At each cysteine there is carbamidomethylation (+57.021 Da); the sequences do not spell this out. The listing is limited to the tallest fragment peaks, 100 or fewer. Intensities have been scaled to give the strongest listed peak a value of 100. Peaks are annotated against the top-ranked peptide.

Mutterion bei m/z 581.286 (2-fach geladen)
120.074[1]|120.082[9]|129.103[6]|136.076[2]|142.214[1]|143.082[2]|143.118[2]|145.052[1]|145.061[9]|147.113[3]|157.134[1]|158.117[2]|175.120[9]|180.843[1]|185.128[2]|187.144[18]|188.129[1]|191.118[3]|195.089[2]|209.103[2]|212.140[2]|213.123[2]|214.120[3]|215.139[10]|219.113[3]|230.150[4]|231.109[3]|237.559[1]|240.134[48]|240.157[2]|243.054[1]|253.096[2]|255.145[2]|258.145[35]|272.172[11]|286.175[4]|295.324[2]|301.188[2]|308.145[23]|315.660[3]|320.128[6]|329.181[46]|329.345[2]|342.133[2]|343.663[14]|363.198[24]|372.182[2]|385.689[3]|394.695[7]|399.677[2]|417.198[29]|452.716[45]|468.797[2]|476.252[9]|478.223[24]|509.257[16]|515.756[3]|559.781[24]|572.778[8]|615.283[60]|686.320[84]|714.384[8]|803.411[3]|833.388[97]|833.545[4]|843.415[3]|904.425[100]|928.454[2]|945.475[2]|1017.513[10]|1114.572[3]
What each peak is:
y1 +R: 175.120
y3 +ST: 363.198
y4 +D: 478.223
y5 +H: 615.283
y5++: 308.145
y6 +A: 686.320
y6++: 343.663
y7 +F: 833.388
y7++: 417.198
y8 +A: 904.425
y8++: 452.716
y9 +I: 1017.513
y9++: 509.257
b1 +[+43.0058]-T: 145.061
b2 +I: 258.145
b3 +A: 329.181
b4 +F: 476.252
b2-H2O: 240.134
a2: 230.150
a3: 301.188
internal IA-CO: 157.134
internal IA: 185.128
internal AF-CO: 191.118
internal AH: 209.103
internal AF: 219.113
immonium F: 120.082
Suggested sequence: [+43.0058]-TIAFAHDSTR
Probability correct: 99%
Bonds covered: 8 of 9
Species: Homo sapiens
Precursor neutral mass: 1160.557 Da

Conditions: Source species: Homo sapiens. Recorded for this sample: run type: fraction series; strain: HEK293; material: cells; fraction: 08. The digestion used trypsin. Dissociation method: HCD.